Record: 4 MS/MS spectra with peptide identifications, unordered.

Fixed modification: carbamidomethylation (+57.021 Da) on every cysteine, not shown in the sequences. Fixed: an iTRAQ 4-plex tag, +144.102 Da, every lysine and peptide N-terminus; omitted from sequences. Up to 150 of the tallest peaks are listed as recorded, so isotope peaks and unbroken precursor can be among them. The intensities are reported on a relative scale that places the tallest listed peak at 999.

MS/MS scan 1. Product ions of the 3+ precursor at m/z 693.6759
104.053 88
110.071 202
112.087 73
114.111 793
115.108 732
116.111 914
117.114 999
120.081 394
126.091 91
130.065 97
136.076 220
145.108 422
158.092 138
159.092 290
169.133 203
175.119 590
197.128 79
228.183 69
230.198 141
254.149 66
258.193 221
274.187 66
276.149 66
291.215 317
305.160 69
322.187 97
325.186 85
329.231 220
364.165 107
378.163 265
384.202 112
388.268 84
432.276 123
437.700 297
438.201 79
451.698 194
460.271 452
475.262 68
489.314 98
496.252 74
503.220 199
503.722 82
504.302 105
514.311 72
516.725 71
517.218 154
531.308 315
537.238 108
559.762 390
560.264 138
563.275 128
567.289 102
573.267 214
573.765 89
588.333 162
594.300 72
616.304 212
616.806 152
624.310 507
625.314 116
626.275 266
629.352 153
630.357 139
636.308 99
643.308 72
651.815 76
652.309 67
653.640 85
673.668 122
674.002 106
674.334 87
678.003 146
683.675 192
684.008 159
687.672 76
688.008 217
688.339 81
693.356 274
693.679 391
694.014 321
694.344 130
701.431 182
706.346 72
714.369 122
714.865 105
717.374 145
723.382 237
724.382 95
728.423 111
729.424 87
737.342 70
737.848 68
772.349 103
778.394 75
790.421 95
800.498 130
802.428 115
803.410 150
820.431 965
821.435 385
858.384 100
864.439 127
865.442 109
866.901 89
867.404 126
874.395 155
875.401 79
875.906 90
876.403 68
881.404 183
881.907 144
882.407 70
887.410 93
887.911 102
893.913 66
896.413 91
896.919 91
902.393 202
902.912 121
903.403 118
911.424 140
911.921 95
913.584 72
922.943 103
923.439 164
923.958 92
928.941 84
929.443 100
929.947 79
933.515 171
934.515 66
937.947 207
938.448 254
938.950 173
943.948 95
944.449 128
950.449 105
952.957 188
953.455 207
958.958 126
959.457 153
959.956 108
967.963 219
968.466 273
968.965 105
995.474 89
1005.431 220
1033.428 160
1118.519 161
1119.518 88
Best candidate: LAMQEFMILPVGASSFR with a calcium ion in place of two protons (+37.947 Da) (unlocalised)
How sure: probable
Precursor neutral mass: 2078.006 Da
Fragment matches:
104.053: immonium M
112.087: immonium R-NH3
114.111: reporter
115.108: reporter
116.111: reporter
117.114: reporter
120.081: immonium F
145.108: tag ion
158.092: y1-NH3
175.119: y1
230.198: a1
254.149: int. PVG
258.193: b1
305.160: y2-NH3
322.187: y2
325.186: int. PVGA
329.231: b2
432.276: a3
460.271: b3
496.252: y4
567.289: y5
588.333: b4
624.310: y6
625.314: y6 isotope
687.672: parent-H2O 3+
688.008: parent-NH3 3+
688.339: parent-NH3 3+ isotope
693.679: parent 3+
694.014: parent 3+ isotope
694.344: parent 3+ 2nd isotope
706.346: y7-NH3
723.382: y7
724.382: y7 isotope
737.342: y13-H2O 2+
737.848: y13-H2O 2+ isotope
802.428: y8-H2O
803.410: y8-NH3
820.431: y8
821.435: y8 isotope
866.901: y15-H2O 2+
867.404: y15-H2O 2+ isotope
874.395: a6
875.401: a6 isotope
876.403: a6 2nd isotope
902.393: b6
902.912: y16-NH3 2+
903.403: b6 isotope
911.424: y16 2+
911.921: y16 2+ isotope
933.515: y9
934.515: y9 isotope
1005.431: a7
1033.428: b7

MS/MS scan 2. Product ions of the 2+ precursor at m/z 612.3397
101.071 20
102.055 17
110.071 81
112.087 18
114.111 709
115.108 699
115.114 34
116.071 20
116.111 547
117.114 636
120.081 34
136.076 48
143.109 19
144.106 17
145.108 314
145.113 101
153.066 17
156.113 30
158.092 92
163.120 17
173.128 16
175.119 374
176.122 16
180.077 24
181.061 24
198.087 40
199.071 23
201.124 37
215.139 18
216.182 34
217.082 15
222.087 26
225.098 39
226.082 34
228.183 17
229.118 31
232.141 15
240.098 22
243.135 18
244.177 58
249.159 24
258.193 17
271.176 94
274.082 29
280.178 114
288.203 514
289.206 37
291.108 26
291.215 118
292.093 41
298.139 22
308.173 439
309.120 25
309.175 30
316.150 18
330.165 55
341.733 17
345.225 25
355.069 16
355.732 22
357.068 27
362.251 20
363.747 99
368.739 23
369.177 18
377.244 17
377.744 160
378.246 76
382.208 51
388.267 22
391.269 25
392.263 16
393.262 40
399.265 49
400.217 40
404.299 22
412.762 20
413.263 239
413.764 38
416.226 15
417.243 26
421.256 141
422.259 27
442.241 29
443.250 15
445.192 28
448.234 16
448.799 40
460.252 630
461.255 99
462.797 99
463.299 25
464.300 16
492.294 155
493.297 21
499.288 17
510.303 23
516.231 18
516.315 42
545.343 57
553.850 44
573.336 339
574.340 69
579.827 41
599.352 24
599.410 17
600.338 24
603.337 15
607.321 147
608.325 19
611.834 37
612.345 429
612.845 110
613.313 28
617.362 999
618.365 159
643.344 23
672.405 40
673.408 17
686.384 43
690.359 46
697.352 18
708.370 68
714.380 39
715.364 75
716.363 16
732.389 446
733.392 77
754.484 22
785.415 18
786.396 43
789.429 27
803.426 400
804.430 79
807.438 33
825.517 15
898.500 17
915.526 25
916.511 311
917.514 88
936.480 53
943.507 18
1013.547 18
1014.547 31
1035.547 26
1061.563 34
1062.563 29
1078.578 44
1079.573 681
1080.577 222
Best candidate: YIAN(deam)TVELR
How sure: secure
PTMs: deamidation on N4; Precursor mass error: -2.5 ppm; Precursor neutral mass: 1222.665 Da
Fragment matches:
102.055: immonium E
112.087: immonium R-NH3
114.111: reporter
115.108: reporter
115.114: reporter
116.111: reporter
117.114: reporter
136.076: immonium Y
145.108: tag ion
158.092: y1-NH3
173.128: int. TV-CO
175.119: y1
176.122: y1 isotope
199.071: int. N(deam)T-H2O
201.124: int. TV
215.139: int. EL-CO
217.082: int. N(deam)T
229.118: int. VE
243.135: int. EL
271.176: y2-NH3
280.178: a1
288.203: y2
289.206: y2 isotope
298.139: int. N(deam)TV-H2O
308.173: b1
309.175: b1 isotope
316.150: int. N(deam)TV
330.165: int. TVE
393.262: a2
400.217: y3-NH3
417.243: y3
421.256: b2
422.259: b2 isotope
443.250: int. TVEL
445.192: int. N(deam)TVE
492.294: b3
493.297: b3 isotope
499.288: y4-NH3
516.315: y4
599.352: y5-H2O
600.338: y5-NH3
603.337: parent-H2O 2+
607.321: b4
608.325: b4 isotope
612.345: parent 2+
612.845: parent 2+ isotope
617.362: y5
618.365: y5 isotope
690.359: b5-H2O
708.370: b5
714.380: y6-H2O
715.364: y6-NH3
716.363: y6-NH3 isotope
732.389: y6
733.392: y6 isotope
785.415: y7-H2O
786.396: y7-NH3
789.429: b6-H2O
803.426: y7
804.430: y7 isotope
807.438: b6
898.500: y8-H2O
916.511: y8
917.514: y8 isotope
936.480: b7

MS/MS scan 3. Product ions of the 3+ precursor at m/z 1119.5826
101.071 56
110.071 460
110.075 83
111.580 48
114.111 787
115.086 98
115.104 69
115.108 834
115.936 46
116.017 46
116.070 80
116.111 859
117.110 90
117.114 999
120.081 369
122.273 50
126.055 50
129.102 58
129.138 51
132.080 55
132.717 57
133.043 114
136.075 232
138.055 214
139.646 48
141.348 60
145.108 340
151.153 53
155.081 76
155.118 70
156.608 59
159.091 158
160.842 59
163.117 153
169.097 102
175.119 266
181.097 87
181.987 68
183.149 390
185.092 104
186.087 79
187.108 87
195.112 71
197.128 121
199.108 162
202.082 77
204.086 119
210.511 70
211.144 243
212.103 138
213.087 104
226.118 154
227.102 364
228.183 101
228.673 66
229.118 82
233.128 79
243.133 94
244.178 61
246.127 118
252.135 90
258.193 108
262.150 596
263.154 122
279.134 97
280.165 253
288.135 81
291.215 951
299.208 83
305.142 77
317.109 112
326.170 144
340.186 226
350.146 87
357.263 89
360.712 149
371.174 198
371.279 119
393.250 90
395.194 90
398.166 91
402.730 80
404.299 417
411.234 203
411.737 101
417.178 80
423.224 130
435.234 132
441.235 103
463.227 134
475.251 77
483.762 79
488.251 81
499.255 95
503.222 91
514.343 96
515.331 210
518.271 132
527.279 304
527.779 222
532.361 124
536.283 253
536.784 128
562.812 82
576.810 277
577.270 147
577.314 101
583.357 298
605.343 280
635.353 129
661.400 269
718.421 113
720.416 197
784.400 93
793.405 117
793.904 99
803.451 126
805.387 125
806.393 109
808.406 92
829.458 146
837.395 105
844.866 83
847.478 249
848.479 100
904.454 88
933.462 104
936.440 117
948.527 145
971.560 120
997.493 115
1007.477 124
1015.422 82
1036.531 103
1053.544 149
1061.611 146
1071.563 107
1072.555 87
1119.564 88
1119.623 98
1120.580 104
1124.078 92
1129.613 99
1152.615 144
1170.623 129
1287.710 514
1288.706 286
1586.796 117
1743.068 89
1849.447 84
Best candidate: LLPDHTYSVVSGGDPLCIPELTWEQLK with an M+1 precursor
How sure: secure
PTMs: only the fixed ones; Precursor neutral mass: 3355.726 Da (M+1 peak)
Fragment matches:
101.071: immonium Q
110.071: immonium H
114.111: reporter
115.104: reporter
115.108: reporter
116.111: reporter
117.110: reporter
117.114: reporter
133.043: immonium C(cam)
136.075: immonium Y
145.108: tag ion
159.091: immonium W
169.097: int. SV-H2O
183.149: int. LP-CO
185.092: int. PD-CO
187.108: int. SV
199.108: int. PE-CO
202.082: int. SGG
211.144: int. LP
213.087: int. PD
227.102: int. PE
243.133: int. EL
258.193: b1
288.135: int. TW
291.215: y1
317.109: int. SGGD
326.170: int. LPD
340.186: int. IPE
350.146: int. PDH
360.712: b5 2+
371.174: int. PLC
371.279: b2
404.299: y2
411.234: b6 2+
411.737: b6 2+ isotope
417.178: int. TWE
441.235: int. PELT
463.227: int. LPDH
483.762: b7-H2O 2+
514.343: y3-H2O
515.331: y3-NH3
527.279: b8-H2O 2+
527.779: b8-H2O 2+ isotope
532.361: y3
536.283: b8 2+
536.784: b8 2+ isotope
576.810: b9-H2O 2+
577.314: b9-H2O 2+ isotope
583.357: b4
635.353: b10 2+
661.400: y4
720.416: b5
784.400: b14-H2O 2+
793.405: b14 2+
793.904: b14 2+ isotope
803.451: b6-H2O
847.478: y5
848.479: y5 isotope
948.527: y6
1053.544: b8-H2O
1061.611: y7
1071.563: b8
1152.615: b9-H2O
1170.623: b9
1287.710: y9
1288.706: y9 isotope

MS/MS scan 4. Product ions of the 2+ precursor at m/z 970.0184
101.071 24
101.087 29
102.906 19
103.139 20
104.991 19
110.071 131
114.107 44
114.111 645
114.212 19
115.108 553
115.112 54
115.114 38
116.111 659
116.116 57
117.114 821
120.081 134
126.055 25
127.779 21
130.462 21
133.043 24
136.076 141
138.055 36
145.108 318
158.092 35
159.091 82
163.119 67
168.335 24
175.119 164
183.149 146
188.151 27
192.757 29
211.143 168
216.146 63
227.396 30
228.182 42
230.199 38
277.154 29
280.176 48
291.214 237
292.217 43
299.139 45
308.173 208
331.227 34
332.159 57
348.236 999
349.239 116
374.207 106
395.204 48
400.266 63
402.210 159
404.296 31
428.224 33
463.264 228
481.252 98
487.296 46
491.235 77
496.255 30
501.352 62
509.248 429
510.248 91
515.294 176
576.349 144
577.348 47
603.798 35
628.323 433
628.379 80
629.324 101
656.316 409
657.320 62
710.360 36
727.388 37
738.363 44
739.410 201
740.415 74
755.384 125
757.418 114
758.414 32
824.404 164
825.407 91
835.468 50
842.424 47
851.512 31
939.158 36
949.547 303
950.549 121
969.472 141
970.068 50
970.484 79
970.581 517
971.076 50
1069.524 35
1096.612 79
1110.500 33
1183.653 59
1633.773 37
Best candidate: YSNFVSFPLYLN(deam)GK with an M+1 precursor
How sure: probable
PTMs: deamidation on N12; Precursor neutral mass: 1938.022 Da (M+1 peak)
Fragment matches:
114.107: reporter
114.111: reporter
115.108: reporter
115.112: reporter
115.114: reporter
116.111: reporter
116.116: reporter
117.114: reporter
120.081: immonium F
136.076: immonium Y
145.108: tag ion
183.149: int. PL-CO
211.143: int. PL
277.154: int. LY
280.176: a1
291.214: y1
292.217: y1 isotope
308.173: b1
332.159: int. SFP
348.236: y2
349.239: y2 isotope
374.207: int. PLY
395.204: b2
463.264: y3
481.252: a3
491.235: b3-H2O
509.248: b3
510.248: b3 isotope
576.349: y4
577.348: y4 isotope
628.323: a4
629.324: a4 isotope
656.316: b4
657.320: b4 isotope
727.388: a5
738.363: b5-NH3
739.410: y5
740.415: y5 isotope
755.384: b5
824.404: b6-H2O
825.407: b6-H2O isotope
835.468: y6-NH3
842.424: b6
949.547: y7
950.549: y7 isotope
1096.612: y8
1183.653: y9

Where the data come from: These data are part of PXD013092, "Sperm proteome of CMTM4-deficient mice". In terms of species, the sample is from Mus musculus. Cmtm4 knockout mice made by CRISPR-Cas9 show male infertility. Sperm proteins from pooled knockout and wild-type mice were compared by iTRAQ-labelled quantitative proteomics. The sample: material: sperm; itraq mix: Cmtm4 knockout and wild type. Proteins were cut into peptides with trypsin. MS instrument: Q Exactive.